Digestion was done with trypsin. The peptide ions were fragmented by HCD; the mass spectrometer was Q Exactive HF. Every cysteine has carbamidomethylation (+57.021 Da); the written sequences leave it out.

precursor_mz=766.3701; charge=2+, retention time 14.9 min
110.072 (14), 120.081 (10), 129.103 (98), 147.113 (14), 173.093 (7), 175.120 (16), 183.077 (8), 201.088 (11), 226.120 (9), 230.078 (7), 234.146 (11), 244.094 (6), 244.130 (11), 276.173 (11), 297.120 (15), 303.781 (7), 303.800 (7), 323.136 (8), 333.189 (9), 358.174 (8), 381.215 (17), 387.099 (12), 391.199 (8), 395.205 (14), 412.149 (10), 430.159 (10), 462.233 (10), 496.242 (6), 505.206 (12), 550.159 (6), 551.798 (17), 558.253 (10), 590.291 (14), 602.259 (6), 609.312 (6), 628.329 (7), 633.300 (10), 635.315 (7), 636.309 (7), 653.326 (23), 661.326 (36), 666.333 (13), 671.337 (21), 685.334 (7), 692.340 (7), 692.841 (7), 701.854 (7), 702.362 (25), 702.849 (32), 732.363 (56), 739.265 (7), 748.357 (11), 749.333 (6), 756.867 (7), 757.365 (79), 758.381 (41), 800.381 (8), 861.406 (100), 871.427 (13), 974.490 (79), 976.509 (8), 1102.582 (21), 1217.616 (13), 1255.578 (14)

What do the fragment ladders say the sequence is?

Taking the precursor at m/z 766.3701 with its charge of 2+, we get a neutral mass of 1530.726 Da.

y ions, from the C-terminus, starting at water plus a proton (19.018):
y1 175.120: +156.102 = R
y3 333.189: +158.069 = a gap (could be A + S, or G + T, in either order)
y4 462.233: +129.044 = E
y5 590.291: +128.058 = Q
y6 661.326: +71.035 = A
y7 732.363: +71.037 = A
y8 861.406: +129.043 = E
y9 974.490: +113.084 = L/I
y10 1102.582: +128.092 = K
y11 1217.616: +115.034 = D
Going from the last y ion to the whole peptide (MH+): 314.12 = residues not identified by this step

b ions read from the N-terminal end; the starting point is a proton (1.007):
b2 201.088: +200.081 = a gap (could be A + E, in either order)
b4 430.159: +229.071 = a gap (could be D + N, in either order)
b5 558.253: +128.094 = K
b6 671.337: +113.084 = L/I
b7 800.381: +129.044 = E
b8 871.427: +71.046 = A

Given the precursor mass, the b ion at 201.088 and the y ion at 1217.616 break bonds that are 114.04 apart: N

Reading, N- to C-terminus: {200.081}NDKLEAAQE{158.069}R (unresolved stretches are given as masses). I and L are not distinguished.

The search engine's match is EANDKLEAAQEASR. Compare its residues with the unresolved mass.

The gap of 200.081 is EA, calculated 200.080.
The gap of 158.069 is AS, calculated 158.069.
Its calculated mass is 1530.727 Da, and the precursor gives 1530.726.

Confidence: 0.99
Peak labels:
* 175.120 = y1
* 333.189 = y3
* 462.233 = y4
* 590.291 = y5
* 661.326 = y6
* 732.363 = y7
* 861.406 = y8
* 974.490 = y9
* 1102.582 = y10
* 551.798 = y10²⁺
* 1217.616 = y11
* 609.312 = y11²⁺
* 666.333 = y12²⁺
* 701.854 = y13²⁺
* 201.088 = b2
* 430.159 = b4
* 558.253 = b5
* 671.337 = b6
* 800.381 = b7
* 871.427 = b8
* 358.174 = y7-NH3²⁺
* 692.841 = y13-H2O²⁺
* 183.077 = b2-H2O
* 297.120 = b3-H2O
* 412.149 = b4-H2O
* 653.326 = b6-H2O
* 173.093 = a2
* 757.365 = parent-H2O²⁺
* 230.078 = int ND
* 244.130 = int DK